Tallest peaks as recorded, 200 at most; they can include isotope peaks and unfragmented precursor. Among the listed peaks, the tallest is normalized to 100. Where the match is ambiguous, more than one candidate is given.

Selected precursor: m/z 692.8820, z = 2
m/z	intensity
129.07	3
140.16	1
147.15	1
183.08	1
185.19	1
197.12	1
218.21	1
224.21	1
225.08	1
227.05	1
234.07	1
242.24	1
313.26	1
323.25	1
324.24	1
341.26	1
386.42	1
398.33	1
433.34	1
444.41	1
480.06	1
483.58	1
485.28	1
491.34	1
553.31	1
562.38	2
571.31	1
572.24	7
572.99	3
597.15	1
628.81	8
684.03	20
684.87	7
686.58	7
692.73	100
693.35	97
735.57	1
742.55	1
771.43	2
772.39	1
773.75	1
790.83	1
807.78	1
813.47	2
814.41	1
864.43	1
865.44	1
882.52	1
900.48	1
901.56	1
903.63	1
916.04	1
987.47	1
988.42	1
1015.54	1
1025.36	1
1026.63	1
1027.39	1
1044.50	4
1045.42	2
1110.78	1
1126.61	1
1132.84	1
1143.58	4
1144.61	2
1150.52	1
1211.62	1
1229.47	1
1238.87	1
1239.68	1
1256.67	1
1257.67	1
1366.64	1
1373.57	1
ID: KLVGSEQAPGRDK (99%)
Calculated monoisotopic mass: 1383.7470 Da
Intensity explained: 23%
Bonds covered: 9 of 12
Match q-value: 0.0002
Protein's organism: Mus musculus
Annotation: y1 = 147.15, y5 = 572.24, y7 = 771.43, y7²⁺ = 386.42, y8 = 900.48, y9 = 987.47, y10 = 1044.50, y11 = 1143.58, y12 = 1256.67, y12²⁺ = 628.81, b2 = 242.24, b3 = 341.26, b4 = 398.33, b5 = 485.28, b7 = 742.55, b8 = 813.47, y1-H2O = 129.07, y10-H2O = 1026.63, y11-NH3 = 1126.61, b2-H2O = 224.21, b3-H2O = 323.25, a3 = 313.26, parent-H2O²⁺ = 684.03, y7 iso1 = 772.39, b8 iso1 = 814.41, y8 iso1 = 901.56, y9 iso1 = 988.42, y10 iso1 = 1045.42, y11 iso1 = 1144.61, y12 iso1 = 1257.67

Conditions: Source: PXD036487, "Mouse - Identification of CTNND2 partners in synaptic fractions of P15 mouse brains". Taxon: Mus musculus. Protein cleavage by trypsin. Acquisition: HCD on Orbitrap Fusion. Low-resolution MS/MS; allow 0.5 m/z on fragment masses.